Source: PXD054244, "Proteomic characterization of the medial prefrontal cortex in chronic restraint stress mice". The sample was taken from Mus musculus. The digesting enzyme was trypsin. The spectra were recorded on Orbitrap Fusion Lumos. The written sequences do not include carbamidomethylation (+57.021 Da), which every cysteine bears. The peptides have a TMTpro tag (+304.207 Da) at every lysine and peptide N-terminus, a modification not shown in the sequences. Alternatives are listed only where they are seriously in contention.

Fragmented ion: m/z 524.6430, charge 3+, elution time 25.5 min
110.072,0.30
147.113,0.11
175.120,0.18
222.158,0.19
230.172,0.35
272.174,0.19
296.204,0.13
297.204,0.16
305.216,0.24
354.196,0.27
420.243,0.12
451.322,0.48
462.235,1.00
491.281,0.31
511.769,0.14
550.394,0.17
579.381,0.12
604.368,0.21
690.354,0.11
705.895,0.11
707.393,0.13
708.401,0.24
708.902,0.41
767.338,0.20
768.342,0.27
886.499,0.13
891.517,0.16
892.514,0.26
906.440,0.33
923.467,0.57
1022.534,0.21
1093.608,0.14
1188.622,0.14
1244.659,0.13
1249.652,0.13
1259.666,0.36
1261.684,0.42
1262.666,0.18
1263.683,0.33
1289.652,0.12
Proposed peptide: RMDTDVVK, 0.99
Chemical formula: C55[13C]14H120N14[15N]4O20S | Monoisotopic mass: 1570.8998 Da | Precursor error: +4.7 ppm | Bonds covered: 4 of 7 | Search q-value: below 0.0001 | Precursor neutral mass: 1570.907 Da | Residues whose order the peaks leave open: R1-D3, T4-D5
Ions assigned:
305.216 → tag ion
354.196 → b3²⁺
451.322 → y1
462.235 → b5²⁺
511.769 → b6²⁺
550.394 → y2
690.354 → b3-NH3
707.393 → b3
906.440 → b5-NH3
923.467 → b5
1022.534 → b6
1093.608 → y7-H2O